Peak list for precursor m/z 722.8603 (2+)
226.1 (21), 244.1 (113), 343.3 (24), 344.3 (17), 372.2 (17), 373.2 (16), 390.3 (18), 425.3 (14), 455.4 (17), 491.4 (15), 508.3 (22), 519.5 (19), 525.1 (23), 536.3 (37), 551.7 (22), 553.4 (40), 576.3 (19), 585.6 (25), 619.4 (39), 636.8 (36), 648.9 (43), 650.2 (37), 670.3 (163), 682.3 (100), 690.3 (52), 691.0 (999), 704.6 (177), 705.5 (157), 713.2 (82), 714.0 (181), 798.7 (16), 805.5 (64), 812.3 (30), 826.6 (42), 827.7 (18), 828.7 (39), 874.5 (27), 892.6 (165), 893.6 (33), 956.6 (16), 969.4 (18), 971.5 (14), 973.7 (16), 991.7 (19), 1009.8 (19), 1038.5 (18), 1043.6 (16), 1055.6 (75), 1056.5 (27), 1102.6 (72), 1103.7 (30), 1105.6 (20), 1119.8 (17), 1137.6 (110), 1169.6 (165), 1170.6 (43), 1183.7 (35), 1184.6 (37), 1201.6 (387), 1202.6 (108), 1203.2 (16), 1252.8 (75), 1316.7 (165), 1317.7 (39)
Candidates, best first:
1. KFNYSSVM[+15.9949]EVPK (near certain)
Modified residues: oxidation on M8
Molecular formula: C65H101N15O20S
Calculated monoisotopic mass: 1443.7068 Da
Explained intensity: 45%
Bonds covered: 8 of 11
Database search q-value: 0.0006
Precursor neutral mass: 1443.706 Da
Order not shown by the fragments: S6-V7, M8-E9, P11-K12
Assigned peaks:
244.1: y2
343.3: y3
619.4: y5
805.5: y7
892.6: y8
1055.6: y9
1169.6: y10
585.6: y10++
1316.7: y11
390.3: b3
553.4: b4
826.6: b7
1102.6: b9
1201.6: b10
874.5: y8-H2O
372.2: b3-H2O
536.3: b4-NH3
1183.7: b10-H2O
1184.6: b10-NH3
714.0: p-H2O++
827.7: b7 iso1
893.6: y8 iso1
1056.5: y9 iso1
1103.7: b9 iso1
1170.6: y10 iso1
1202.6: b10 iso1
1317.7: y11 iso1

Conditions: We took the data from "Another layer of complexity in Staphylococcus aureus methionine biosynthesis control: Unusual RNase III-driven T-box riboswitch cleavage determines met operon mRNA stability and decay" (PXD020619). The sample under study is from Staphylococcus aureus subsp. aureus str. Newman. Sample details: strain: Newman; material: cells; medium: chemically defined medium without methionine; treatment: methionine addition after methionine deprivation; dose: 10 mM methionine. Peptides were generated by digestion with trypsin. Fragment m/z values are accurate only to about 0.5.